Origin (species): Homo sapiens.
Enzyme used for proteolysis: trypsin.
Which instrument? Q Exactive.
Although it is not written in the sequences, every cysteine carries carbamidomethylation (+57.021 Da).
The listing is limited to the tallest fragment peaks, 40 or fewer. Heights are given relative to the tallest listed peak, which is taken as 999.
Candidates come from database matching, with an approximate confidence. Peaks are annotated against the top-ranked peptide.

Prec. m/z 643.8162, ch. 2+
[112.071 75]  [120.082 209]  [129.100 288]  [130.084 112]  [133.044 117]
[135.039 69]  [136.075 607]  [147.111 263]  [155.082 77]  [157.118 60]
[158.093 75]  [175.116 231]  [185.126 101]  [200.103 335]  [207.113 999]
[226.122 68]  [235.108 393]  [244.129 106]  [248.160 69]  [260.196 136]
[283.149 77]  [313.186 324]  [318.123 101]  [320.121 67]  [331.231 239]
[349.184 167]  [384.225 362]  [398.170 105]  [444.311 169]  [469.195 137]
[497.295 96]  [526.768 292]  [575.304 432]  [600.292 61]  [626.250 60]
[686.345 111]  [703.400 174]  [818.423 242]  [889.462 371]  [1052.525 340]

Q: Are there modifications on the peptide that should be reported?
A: No.

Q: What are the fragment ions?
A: y1 (147.11), y2 (248.16), y5 (575.30), y6 (703.40), y7 (818.42), y8 (889.46), y9 (1052.53), y9²⁺ (526.77), y10²⁺ (600.29), b2 (235.11), b3 (398.17), y1-NH3 (130.08), a2 (207.11), int. DK (244.13), immonium F (120.08), immonium Y (136.08)

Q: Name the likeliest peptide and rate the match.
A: SFYADKPETTK
Confidence: confident

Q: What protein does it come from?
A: Alpha-1-acid glycoprotein 2 (ORM2, P19652), residues 143 to 153.

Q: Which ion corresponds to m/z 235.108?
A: For m/z 235.108, the assignment is b2: the first 2 residues (SF), charge 1+.

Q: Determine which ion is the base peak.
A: The peak at m/z 207.113 is the ion a2, which here means the first 2 residues (SF), charge 1+, minus CO.

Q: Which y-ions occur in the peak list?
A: y1, y2, y5, y6, y7, y8, y9 and y10.